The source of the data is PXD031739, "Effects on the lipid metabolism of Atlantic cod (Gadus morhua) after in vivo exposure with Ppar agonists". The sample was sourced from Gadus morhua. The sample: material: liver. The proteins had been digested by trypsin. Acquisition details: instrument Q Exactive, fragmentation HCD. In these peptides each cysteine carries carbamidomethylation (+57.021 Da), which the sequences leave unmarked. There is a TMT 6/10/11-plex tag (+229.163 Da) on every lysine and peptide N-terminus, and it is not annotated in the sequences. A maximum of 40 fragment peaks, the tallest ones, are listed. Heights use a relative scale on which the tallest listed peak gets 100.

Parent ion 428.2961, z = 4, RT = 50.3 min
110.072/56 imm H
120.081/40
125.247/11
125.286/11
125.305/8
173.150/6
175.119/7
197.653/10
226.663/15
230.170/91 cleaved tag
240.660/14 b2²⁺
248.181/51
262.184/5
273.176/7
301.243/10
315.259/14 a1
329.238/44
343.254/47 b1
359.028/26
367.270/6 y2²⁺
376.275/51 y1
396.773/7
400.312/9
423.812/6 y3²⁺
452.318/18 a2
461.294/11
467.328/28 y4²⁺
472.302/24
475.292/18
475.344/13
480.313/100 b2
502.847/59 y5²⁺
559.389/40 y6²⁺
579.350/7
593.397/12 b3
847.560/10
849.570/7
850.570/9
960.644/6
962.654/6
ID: LHILASIKK (0.99)
PTMs: only the fixed ones; Molecular formula: C72[13C]12H147N16[15N]3O17; Calculated mass: 1709.1536 Da; Explained intensity: 59%; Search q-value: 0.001; Protein match: Nucleophosmin 1a (npm1a, A0A8C5C793); Taxon: Gadus morhua; Residues whose order the peaks leave open: none